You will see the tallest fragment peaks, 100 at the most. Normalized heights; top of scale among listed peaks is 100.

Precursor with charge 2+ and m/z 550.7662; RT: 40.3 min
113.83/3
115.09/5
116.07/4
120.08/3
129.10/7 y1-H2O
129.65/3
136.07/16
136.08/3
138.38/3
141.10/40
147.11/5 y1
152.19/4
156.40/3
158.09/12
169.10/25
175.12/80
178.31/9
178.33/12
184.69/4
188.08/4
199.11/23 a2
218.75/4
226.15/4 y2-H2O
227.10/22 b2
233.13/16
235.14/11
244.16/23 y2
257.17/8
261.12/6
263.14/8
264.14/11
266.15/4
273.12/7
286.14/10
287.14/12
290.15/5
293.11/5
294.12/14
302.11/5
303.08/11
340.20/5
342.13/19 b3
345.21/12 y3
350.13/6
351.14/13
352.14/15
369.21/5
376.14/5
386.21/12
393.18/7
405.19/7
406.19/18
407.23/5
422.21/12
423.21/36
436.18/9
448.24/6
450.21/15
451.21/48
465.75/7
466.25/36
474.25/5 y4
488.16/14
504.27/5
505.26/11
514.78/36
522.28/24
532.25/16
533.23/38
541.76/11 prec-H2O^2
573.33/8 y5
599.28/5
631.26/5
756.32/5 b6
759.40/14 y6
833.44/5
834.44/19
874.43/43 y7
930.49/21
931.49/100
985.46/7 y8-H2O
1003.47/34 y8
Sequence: PEDWVETPK
Confidence in the match: confident, 99%
Elemental formula: C50H73N11O17; Theoretical neutral mass: 1099.5186 Da; Matched intensity: 20%; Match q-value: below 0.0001; Observed mass: 1099.518 Da; Order taken from the database: none

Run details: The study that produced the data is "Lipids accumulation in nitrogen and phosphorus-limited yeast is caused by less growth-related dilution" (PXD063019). Species in the dataset: Yarrowia lipolytica and Rhodotorula toruloides. Recorded for this sample: strain: IFO0880; material: cells; method: label-free data-dependent acquisition, Orbitrap Fusion Lumos. Proteolysis: trypsin. Fragmentation method: HCD.